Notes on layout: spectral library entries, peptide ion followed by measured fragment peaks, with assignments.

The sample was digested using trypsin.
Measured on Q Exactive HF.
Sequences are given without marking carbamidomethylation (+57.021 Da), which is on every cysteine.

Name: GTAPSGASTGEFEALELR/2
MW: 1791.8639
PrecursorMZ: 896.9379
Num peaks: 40
129.1022 13
136.0756 25
141.0654 26 b2-H2O
147.1120 16
157.0965 21 int(PS-CO)
167.0810 18 int(PS-H2O)
175.1187 29 y1
185.0918 25 int(PS)
212.1024 28 b3-H2O
224.1025 19 int(PSG-H2O)
229.1174 20
242.1128 34 int(PSG)
246.1805 14
285.1542 26
288.2022 47 y2
310.1763 27
313.1501 45 int(APSG)
342.2034 18
363.1649 25
417.2475 16 y3
439.2177 98
458.3319 12
530.3271 16 y4
552.3013 75
601.3683 32 y5
651.3715 23
659.3257 20
730.4127 20 y6
782.3858 40 y15++
877.4775 43 y7
1006.5193 19 y8
1063.5378 81 y9
1164.5879 61 y10
1203.5811 24
1218.6346 38
1251.6190 100 y11
1322.6571 29 y12
1379.6753 48 y13
1466.7090 50 y14
1563.7642 34 y15
Probability: 99%

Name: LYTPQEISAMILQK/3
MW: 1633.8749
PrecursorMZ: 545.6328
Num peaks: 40
115.0867 22
120.0809 31
129.1022 39 y1-H2O
130.0864 22 y1-NH3
131.0819 21
136.0757 76 immonium Y
147.1126 39 y1
173.1290 17 int(IS-CO)
175.1188 21
197.1283 17
199.1081 13 int(TP)
199.1808 17
201.1234 18 int(IS)
217.1363 20 int(MI-CO)
226.1189 86 int(PQ)
242.1492 28 int(LQ)
245.1308 16 int(MI)
249.1591 73 a2
257.1618 35 y2-H2O
258.1074 13 int(QE)
258.1438 43 y2-NH3
275.1706 46 y2
277.1538 31 b2
290.1165 48 int(SAM)
309.1568 14
316.1682 19 int(AMI)
353.2168 14
355.1606 100 int(PQE)
378.2026 29 b3
388.2552 63 y3
403.1989 33 int(ISAM)
456.2086 23 int(TPQE)
468.2434 16 int(PQEI)
501.3371 42 y4
516.2849 15
632.3802 43 y5
703.4224 28 y6
714.3431 30 b6-H2O
732.3531 21 b6
790.4464 91 y7
Probability: 99%

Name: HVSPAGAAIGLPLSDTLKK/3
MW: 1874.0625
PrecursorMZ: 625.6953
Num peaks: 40
129.1022 25 y1-H2O
136.0755 20
147.1127 14 y1
175.1189 11
183.1489 23 int(LP-CO)
187.1438 11
209.1396 14 a2
211.1434 14 int(LP)
232.1398 13
237.1311 12 b2
275.2065 8 y2
308.0905 9
310.6602 22 b7++
324.1659 8 b3
345.2230 11
346.1791 27 b8++
413.2016 14 int(PLSD)
451.2710 32 y8++
458.3101 10
489.3387 13 y4
496.2414 12
514.2499 11 int(PLSDT)
549.2772 22 b6
589.3484 17
599.3406 9
609.3227 10
620.3135 50 b7
627.3361 11 int(PLSDTL)
663.3580 12 a8
691.3500 100 b8
720.3894 10
755.4288 13
804.4747 19 y7
834.4354 14
861.4554 54 b10
883.5295 8 y8-H2O
901.5333 98 y8
948.4725 17
974.5397 11 b11
1071.6383 26 y10
Probability: 99%